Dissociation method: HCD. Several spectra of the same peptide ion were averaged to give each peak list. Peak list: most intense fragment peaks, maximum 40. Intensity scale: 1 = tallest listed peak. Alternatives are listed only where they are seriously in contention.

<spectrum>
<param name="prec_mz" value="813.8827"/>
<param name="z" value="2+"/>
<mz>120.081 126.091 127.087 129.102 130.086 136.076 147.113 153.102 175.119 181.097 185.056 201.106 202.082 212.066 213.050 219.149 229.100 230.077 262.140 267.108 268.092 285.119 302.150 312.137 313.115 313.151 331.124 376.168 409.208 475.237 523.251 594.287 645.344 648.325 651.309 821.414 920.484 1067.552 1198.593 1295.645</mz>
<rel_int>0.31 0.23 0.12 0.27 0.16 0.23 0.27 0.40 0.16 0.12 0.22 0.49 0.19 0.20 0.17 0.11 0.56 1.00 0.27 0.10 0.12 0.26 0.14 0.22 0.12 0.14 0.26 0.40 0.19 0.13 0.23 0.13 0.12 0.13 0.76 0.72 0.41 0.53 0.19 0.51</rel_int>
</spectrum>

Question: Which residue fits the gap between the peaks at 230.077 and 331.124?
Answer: Between the peaks lies a gap of 101.047, matching threonine (T), for which the residue mass is 101.048.

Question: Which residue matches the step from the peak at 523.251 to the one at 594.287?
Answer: Peak-to-peak difference 71.036; matches alanine (A), residue mass 71.037.

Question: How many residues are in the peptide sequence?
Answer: Its length is 14 residues.

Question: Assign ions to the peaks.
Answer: 230.077 b2, 651.309 y6, 376.168 int. PMF, 120.081 F immonium, 147.113 y1, 129.102 y1-H2O, 262.140 y2, 331.124 b3, 523.251 y4, 212.066 b2-H2O, 202.082 a2, 409.208 y3, 213.050 b2-NH3, 130.086 y1-NH3, 313.151 int. NTP, 475.237 int. PMFV, 594.287 y5, 313.115 b3-H2O

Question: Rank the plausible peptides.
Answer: DNTPMFVK(+43.01)GANFDK - 0.99

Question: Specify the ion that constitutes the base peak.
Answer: The peak at m/z 230.077 is assigned to b2, which represents the first 2 residues (DN), charge 1+.

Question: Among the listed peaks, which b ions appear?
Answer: b2 and b3.

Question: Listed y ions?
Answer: y1, y2, y3, y4, y5 and y6.

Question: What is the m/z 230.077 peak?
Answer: m/z 230.077 is identified as b2, representing the first 2 residues (DN), charge 1+.